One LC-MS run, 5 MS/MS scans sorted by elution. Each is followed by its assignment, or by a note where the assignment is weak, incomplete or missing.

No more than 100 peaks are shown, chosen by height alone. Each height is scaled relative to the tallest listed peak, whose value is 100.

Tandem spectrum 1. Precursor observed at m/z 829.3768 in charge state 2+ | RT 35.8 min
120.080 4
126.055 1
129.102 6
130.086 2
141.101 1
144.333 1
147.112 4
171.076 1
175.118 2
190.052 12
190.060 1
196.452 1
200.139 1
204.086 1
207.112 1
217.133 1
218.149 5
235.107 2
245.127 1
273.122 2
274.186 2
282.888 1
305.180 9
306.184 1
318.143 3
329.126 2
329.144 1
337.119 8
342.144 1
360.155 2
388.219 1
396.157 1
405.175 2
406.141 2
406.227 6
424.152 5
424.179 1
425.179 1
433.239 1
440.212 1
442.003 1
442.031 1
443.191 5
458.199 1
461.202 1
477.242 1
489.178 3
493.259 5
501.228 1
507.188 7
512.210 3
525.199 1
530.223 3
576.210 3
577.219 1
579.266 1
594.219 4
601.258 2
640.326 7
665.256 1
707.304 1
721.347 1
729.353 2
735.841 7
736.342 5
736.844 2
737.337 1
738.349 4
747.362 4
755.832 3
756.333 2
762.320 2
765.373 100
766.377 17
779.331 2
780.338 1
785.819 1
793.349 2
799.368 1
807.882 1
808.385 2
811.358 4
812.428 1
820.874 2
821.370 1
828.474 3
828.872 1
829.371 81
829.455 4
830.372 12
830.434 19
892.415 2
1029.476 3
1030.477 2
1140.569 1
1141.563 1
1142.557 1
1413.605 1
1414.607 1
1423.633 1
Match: ADPAC[Carbamidomethyl]IHIC[Carbamidomethyl]GESQAK picked at isotope +1
Confidence in the match: 90%
Annotation: 129.10 y1-H2O, 130.09 y1-NH3, 147.11 y1, 200.14 y2-H2O, 218.15 y2, 433.24 y4, 735.84 y13(2+), 736.34 y13(2+) M+1, 736.84 y13(2+) M+2, 779.33 y7, 780.34 y7 M+1, 793.35 y14(2+), 828.87 p(2+), 829.37 p(2+) M+1, 892.42 y8, 1029.48 y9, 1030.48 y9 M+1

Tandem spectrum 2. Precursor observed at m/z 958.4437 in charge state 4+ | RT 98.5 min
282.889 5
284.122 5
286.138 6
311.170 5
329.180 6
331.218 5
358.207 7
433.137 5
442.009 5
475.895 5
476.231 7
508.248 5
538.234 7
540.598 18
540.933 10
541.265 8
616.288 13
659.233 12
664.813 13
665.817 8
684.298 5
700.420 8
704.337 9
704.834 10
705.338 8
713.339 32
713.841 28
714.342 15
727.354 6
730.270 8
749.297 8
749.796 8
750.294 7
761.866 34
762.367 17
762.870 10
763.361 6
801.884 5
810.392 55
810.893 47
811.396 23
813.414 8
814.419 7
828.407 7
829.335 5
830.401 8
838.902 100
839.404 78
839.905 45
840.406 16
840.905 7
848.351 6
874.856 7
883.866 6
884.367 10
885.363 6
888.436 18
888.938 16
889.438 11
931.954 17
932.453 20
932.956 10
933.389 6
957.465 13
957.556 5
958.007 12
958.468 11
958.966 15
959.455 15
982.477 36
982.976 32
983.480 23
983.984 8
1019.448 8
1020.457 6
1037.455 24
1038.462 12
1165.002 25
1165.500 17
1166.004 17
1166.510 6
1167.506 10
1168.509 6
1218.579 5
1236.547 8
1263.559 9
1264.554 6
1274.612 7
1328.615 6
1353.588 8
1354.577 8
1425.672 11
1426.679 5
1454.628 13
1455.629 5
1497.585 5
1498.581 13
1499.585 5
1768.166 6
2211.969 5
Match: GSQQHPSDSLPEMGEDAVTSVGPPPPPPTMTDEERR picked at isotope +2
Confidence in the match: 90%
Could also be: GSQQHPSDSLPEMGEDAVTSVGPPPPPTPMTDEERR picked at isotope +2 [10%]
Annotation, taking the likeliest candidate: 286.14 int. DAV, 331.22 y2, 433.14 int. MGED, 475.90 y12(3+), 476.23 y12(3+) M+1, 508.25 y13(3+), 538.23 b5, 540.60 y14(3+), 540.93 y14(3+) M+1, 541.27 y14(3+) M+2, 616.29 y10(2+), 659.23 int. PEMGED, 664.81 y11(2+), 713.34 y12(2+), 713.84 y12(2+) M+1, 714.34 y12(2+) M+2, 761.87 y13(2+), 762.37 y13(2+) M+1, 762.87 y13(2+) M+2, 801.88 y14-NH3(2+), 810.39 y14(2+), 810.89 y14(2+) M+1, 811.40 y14(2+) M+2, 838.90 y15(2+), 839.40 y15(2+) M+1, 839.91 y15(2+) M+2, 840.41 y15(2+) M+3, 848.35 b16(2+), 874.86 b17-H2O(2+), 883.87 b17(2+), 884.37 b17(2+) M+1, 888.44 y16(2+), 888.94 y16(2+) M+1, 889.44 y16(2+) M+2, 931.95 y17(2+), 932.45 y17(2+) M+1, 932.96 y17(2+) M+2, 933.39 b18(2+), 982.48 y18(2+), 982.98 y18(2+) M+1, 983.48 y18(2+) M+2, 983.98 y18(2+) M+3, 1019.45 b10-H2O, 1020.46 b10-H2O M+1, 1037.46 b10, 1038.46 b10 M+1, 1263.56 b12, 1264.55 b12 M+1, 1328.62 y11, 1425.67 y12, 1426.68 y12 M+1

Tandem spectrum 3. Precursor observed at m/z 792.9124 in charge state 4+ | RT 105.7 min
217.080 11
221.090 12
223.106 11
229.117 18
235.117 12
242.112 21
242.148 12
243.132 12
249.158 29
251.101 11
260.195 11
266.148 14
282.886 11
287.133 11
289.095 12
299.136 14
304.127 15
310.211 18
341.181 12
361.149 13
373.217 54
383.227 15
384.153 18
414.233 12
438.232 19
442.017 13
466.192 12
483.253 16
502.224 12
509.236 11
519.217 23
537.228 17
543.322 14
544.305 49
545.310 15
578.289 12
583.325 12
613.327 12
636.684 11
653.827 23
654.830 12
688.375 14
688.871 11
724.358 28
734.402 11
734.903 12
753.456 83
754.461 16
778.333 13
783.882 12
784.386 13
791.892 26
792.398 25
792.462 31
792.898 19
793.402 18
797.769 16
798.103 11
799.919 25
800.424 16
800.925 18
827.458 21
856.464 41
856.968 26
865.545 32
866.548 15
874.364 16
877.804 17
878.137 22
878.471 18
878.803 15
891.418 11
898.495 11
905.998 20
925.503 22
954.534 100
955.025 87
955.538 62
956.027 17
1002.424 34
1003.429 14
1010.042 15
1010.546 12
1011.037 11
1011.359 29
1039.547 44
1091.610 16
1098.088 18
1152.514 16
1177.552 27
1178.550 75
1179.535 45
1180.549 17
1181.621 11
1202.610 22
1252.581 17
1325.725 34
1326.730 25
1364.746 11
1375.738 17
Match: YSQSAPGSPVSAQPVIMAAPHHPSILPSGVGK picked at isotope +1
Confidence in the match: 70%
Could also be: YSQSAPGSPVSAQ[Deamidated]PVIMAAPHHPSILPSGVGK [15%]
Annotation, taking the likeliest candidate: 223.11 a2, 242.11 int. PGS, 251.10 b2, 287.13 int. QSA, 310.21 int. PVI, 341.18 int. GSPV, 361.15 b3-H2O, 438.23 int. PGSPV, 466.19 b4, 483.25 int. PVSAQ, 509.24 a5, 519.22 b5-H2O, 537.23 b5, 544.31 y6, 545.31 y6 M+1, 583.33 int. PVIMAA, 636.68 y19(3+), 734.40 y15(2+), 734.90 y15(2+) M+1, 753.46 y8-NH3, 754.46 y8-NH3 M+1, 778.33 b8, 799.92 y16(2+), 800.42 y16(2+) M+1, 800.93 y16(2+) M+2, 856.46 y17(2+), 856.97 y17(2+) M+1, 877.80 y27(3+), 878.14 y27(3+) M+1, 878.47 y27(3+) M+2, 878.80 y27(3+) M+3, 906.00 y18(2+), 954.53 y19(2+), 1010.04 y20-NH3(2+), 1010.55 y20-NH3(2+) M+1, 1091.61 y11, 1325.73 y13, 1326.73 y13 M+1

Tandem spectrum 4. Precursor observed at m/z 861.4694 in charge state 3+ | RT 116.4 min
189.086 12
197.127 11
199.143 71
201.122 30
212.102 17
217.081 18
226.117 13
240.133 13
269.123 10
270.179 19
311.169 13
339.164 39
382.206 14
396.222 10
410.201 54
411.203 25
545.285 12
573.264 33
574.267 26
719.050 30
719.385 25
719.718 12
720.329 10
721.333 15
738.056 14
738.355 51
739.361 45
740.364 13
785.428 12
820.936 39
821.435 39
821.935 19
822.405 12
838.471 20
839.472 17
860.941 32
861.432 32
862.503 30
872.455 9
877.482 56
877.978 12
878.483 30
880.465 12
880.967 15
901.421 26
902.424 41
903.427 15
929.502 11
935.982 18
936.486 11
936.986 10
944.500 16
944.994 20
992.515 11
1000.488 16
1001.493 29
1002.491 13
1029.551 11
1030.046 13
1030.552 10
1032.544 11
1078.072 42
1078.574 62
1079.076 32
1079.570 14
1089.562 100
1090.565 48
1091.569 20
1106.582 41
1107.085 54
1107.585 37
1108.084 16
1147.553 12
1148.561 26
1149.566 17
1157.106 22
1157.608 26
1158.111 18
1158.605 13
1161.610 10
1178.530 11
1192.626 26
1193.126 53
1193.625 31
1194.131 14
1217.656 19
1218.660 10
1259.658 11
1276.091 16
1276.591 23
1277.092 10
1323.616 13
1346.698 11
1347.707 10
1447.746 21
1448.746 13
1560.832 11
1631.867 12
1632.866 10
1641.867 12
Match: VVATGPGLQQALTEKPN[Deamidated]NFNIITR
Confidence in the match: 95%
Annotation: 199.14 b2, 212.10 int. GPG, 270.18 b3, 396.22 int. PGLQ, 545.29 y9(2+), 877.48 y7, 878.48 y7 M+1, 880.47 y15(2+), 880.97 y15(2+) M+1, 935.98 y16-NH3(2+), 936.49 y16-NH3(2+) M+1, 936.99 y16-NH3(2+) M+2, 944.50 y16(2+), 944.99 y16(2+) M+1, 992.52 y8, 1029.55 y18(2+), 1030.05 y18(2+) M+1, 1030.55 y18(2+) M+2, 1078.07 y19(2+), 1078.57 y19(2+) M+1, 1079.08 y19(2+) M+2, 1079.57 y19(2+) M+3, 1089.56 y9, 1090.57 y9 M+1, 1091.57 y9 M+2, 1106.58 y20(2+), 1107.09 y20(2+) M+1, 1107.59 y20(2+) M+2, 1108.08 y20(2+) M+3, 1157.11 y21(2+), 1157.61 y21(2+) M+1, 1158.11 y21(2+) M+2, 1158.61 y21(2+) M+3, 1192.63 y22(2+), 1193.13 y22(2+) M+1, 1193.63 y22(2+) M+2, 1194.13 y22(2+) M+3, 1217.66 y10, 1218.66 y10 M+1, 1346.70 y11, 1347.71 y11 M+1, 1447.75 y12, 1448.75 y12 M+1, 1560.83 y13, 1631.87 y14, 1632.87 y14 M+1

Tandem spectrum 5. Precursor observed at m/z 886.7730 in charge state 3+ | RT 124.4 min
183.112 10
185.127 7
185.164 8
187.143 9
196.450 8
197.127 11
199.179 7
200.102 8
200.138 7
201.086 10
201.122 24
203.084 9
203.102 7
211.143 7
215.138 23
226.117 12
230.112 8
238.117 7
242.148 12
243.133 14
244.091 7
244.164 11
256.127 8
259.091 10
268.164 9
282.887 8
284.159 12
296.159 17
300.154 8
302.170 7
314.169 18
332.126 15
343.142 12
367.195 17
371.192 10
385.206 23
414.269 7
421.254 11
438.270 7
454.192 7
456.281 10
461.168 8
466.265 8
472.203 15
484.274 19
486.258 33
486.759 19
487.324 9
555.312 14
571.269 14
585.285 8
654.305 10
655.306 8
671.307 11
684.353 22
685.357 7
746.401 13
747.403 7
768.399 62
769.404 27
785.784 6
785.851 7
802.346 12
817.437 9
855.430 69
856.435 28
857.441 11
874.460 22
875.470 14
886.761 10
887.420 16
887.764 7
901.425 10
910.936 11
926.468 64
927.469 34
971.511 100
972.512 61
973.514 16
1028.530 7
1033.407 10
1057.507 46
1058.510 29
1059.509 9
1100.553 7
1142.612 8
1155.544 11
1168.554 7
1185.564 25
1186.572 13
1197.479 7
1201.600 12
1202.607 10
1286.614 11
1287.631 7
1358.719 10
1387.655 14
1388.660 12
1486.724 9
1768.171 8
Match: ELAAVAEP[Oxidation]ASSEVTTQMASPSYFVR picked at isotope +1
Confidence in the match: 90%
Annotation: 215.14 a2, 238.12 int. ASP-H2O, 242.15 int. AAV, 243.13 b2, 256.13 int. ASP, 284.16 int. VTT-H2O, 296.16 b3-H2O, 300.15 int. VAE, 302.17 int. VTT, 314.17 b3, 367.20 b4-H2O, 371.19 int. AVAE, 385.21 b4, 421.25 y3, 456.28 a5, 466.27 b5-H2O, 484.27 b5, 555.31 b6, 684.35 b7, 685.36 b7 M+1, 768.40 y6, 769.40 y6 M+1, 855.43 y7, 856.44 y7 M+1, 857.44 y7 M+2, 926.47 y8, 927.47 y8 M+1, 1057.51 y9, 1058.51 y9 M+1, 1059.51 y9 M+2, 1185.56 y10, 1186.57 y10 M+1, 1286.61 y11, 1387.66 y12, 1388.66 y12 M+1, 1486.72 y13

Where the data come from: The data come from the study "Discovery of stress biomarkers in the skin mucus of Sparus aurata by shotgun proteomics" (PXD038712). Sample species: Sparus aurata. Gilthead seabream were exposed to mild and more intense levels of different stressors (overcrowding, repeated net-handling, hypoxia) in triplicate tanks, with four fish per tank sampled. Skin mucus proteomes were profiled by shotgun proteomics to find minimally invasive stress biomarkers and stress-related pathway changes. Recorded for this sample: material: skin mucus; treatment: hypoxia. Cleavage enzyme: trypsin. Instrument for these spectra: Q Exactive.